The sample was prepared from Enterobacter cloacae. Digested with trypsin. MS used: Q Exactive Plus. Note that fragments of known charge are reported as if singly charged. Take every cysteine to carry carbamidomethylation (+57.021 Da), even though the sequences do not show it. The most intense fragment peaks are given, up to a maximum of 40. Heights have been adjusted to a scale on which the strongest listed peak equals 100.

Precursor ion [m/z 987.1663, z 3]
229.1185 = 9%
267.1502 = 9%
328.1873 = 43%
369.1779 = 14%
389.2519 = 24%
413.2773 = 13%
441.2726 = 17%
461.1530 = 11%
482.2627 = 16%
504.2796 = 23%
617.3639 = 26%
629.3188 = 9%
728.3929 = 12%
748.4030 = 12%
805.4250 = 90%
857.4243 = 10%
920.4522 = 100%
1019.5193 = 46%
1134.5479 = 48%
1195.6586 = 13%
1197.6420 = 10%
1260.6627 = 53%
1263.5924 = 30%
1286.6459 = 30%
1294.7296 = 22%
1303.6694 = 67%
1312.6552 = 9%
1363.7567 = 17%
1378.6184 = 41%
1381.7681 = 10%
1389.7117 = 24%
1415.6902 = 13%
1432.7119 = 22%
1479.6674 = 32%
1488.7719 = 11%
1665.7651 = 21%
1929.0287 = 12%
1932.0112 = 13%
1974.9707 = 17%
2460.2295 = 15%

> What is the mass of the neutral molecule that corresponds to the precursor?
Mass (neutral) 2958.477 Da, computed as (m/z − 1.00728) × 3.

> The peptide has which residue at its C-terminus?
R = arginine.

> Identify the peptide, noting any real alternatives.
- GLESIEVEKPIVSVTDEDVDGMLDTLR (confidence 0.99)

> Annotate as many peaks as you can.
229.1185,int. EV
369.1779,b4-H2O
389.2519,y3
461.1530,int. TDED
482.2627,b5-H2O
504.2796,y4
617.3639,y5
629.3188,b6
748.4030,y6
805.4250,y7
857.4243,b8
920.4522,y8
1019.5193,y9
1134.5479,y10
1195.6586,b11
1263.5924,y11
1294.7296,b12
1363.7567,b13-H2O
1378.6184,y12
1381.7681,b13
1479.6674,y13
1665.7651,y15
1974.9707,y18
2460.2295,y22

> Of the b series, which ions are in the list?
b6, b8, b11, b12 and b13.

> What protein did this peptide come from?
Trigger factor (tig, A0AB37VSJ5), residues 119 to 145; number of other genes with the same peptide: 1.

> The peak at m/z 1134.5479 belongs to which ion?
m/z 1134.5479, ion y10, the last 10 residues (DVDGMLDTLR), charge 1+.

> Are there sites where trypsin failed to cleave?
Missed sites: 0.